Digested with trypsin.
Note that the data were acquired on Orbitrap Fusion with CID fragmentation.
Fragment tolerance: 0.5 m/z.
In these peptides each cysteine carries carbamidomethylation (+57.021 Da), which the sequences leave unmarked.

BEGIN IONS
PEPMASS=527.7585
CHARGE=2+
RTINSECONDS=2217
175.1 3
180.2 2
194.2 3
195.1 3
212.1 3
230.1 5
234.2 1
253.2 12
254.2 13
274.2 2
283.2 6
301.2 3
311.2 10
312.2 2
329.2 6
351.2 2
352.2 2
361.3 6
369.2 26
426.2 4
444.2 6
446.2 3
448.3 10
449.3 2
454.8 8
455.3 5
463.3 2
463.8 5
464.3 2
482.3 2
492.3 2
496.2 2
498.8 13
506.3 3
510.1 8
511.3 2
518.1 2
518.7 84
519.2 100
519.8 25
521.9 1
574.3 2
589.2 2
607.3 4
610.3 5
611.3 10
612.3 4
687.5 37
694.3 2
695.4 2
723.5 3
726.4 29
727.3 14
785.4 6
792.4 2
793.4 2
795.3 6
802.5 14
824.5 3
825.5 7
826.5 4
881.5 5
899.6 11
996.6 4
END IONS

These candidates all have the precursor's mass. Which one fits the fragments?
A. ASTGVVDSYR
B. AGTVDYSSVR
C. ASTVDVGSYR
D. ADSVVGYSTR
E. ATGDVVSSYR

AGTVDYSSVR, choice B.

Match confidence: very strong
Fragment ions:
y1 175.1
y2 274.2
y3 361.3
y4 448.3
y5 611.3
y6 726.4
y7 825.5
y8^2+ 463.8
b3 230.1
b4 329.2
b5 444.2
b6 607.3
b7 694.3
y8-H2O^2+ 454.8
b3-H2O 212.1
b4-H2O 311.2
b5-H2O 426.2
b6-H2O 589.2
a4 301.2
precursor-H2O^2+ 519.2
y4 M+1 449.3
y5 M+1 612.3
y6 M+1 727.3
y7 M+1 826.5